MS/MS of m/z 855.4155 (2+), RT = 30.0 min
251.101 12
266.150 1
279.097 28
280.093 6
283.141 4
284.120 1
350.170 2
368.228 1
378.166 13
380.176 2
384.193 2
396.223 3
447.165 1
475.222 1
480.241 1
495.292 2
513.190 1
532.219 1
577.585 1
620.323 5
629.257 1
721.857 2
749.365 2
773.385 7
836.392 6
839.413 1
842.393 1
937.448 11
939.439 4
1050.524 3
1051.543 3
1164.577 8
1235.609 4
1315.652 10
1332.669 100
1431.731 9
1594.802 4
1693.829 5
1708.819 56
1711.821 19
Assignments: 620.323 y(5) | 749.365 y(6) +E | 836.392 y(7) +S | 937.448 y(8) +T | 1050.524 y(9) +I | 1164.577 y(10) +N | 1235.609 y(11) +A | 1332.669 y(12) +P | 1431.731 y(13) +V | 1594.802 y(14) +Y | 279.097 b(2) +DY | 378.166 b(3) +V | 475.222 b(4) +P | 773.385 b(7) +ANI | 1315.652 y(12)-NH3 | 251.101 a(2) | 350.170 a(3) | 283.141 internal PAN | 396.223 internal PANI
Sequences that fit:
#1 DYVPANITSEEDTKK	very high, 99%
Mods: none
Calculated monoisotopic mass: 1708.8156 Da
Precursor error: +0.5 ppm
Backbone bonds with an ion: 10 of 14
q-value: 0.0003
From protein: Glucose-6-phosphate 1-dehydrogenase (zwf, A0A0H3C940)
Organism: Caulobacter vibrioides
Neutral mass: 1708.816 Da
Peptide ends: one end was not made by the enzyme

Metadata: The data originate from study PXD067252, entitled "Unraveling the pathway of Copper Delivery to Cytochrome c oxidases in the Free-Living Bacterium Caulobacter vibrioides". The sample was sourced from Caulobacter vibrioides NA1000. Sample details: strain: NA1000; material: whole cells. enzyme=trypsin. Measurements were performed with timsTOF Pro as the instrument.